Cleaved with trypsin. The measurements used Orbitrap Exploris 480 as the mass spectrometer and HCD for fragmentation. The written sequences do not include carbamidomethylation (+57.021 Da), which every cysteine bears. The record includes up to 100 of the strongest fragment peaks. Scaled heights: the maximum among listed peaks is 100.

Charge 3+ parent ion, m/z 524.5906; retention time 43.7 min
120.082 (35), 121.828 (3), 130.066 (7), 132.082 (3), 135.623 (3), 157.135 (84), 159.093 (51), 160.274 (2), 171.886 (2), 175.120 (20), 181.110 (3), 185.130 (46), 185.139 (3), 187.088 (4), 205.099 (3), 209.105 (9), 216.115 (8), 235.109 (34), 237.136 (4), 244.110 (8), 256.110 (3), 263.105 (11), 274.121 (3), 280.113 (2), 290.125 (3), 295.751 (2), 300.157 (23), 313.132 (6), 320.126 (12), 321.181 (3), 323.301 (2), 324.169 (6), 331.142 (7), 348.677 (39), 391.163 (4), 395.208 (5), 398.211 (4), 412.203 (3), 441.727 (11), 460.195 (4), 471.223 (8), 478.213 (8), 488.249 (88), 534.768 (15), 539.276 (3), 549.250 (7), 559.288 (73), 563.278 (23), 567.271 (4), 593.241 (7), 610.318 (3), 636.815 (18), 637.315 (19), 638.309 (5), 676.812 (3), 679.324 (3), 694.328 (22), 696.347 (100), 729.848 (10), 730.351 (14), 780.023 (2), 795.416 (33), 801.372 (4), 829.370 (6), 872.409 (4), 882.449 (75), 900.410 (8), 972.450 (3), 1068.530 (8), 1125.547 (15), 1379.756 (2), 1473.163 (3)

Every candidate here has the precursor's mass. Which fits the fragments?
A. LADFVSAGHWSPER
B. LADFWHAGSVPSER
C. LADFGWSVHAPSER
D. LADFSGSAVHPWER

Option C: LADFGWSVHAPSER.

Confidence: 99%
Annotated peaks: immonium F at 120.082, a2 at 157.135, immonium W at 159.093, y1 at 175.120, internal-HA-CO at 181.110, b2 at 185.130, internal-FG at 205.099, internal-HA at 209.105, internal-GW-CO at 216.115, internal-DF-CO at 235.109, internal-VH at 237.136, internal-GW at 244.110, internal-WS-H2O at 256.110, internal-DF at 263.105, internal-WS at 274.121, b3 at 300.157, internal-GWS-H2O at 313.132, internal-DFG at 320.126, internal-SVH at 324.169, internal-GWS at 331.142, y6^2 at 348.677, internal-ADFG at 391.163, internal-SVHA at 395.208, y7^2 at 398.211, y8^2 at 441.727, y4-NH3 at 471.223, internal-FGWS at 478.213, y4 at 488.249, y9^2 at 534.768, y5 at 559.288, y10^2 at 563.278, y11^2 at 636.815, y11^2 13C at 637.315, y6-NH3 at 679.324, y12^2 at 694.328, y6 at 696.347, y13^2 at 729.848, y13^2 13C at 730.351, y7 at 795.416, y8 at 882.449, y9 at 1068.530, y10 at 1125.547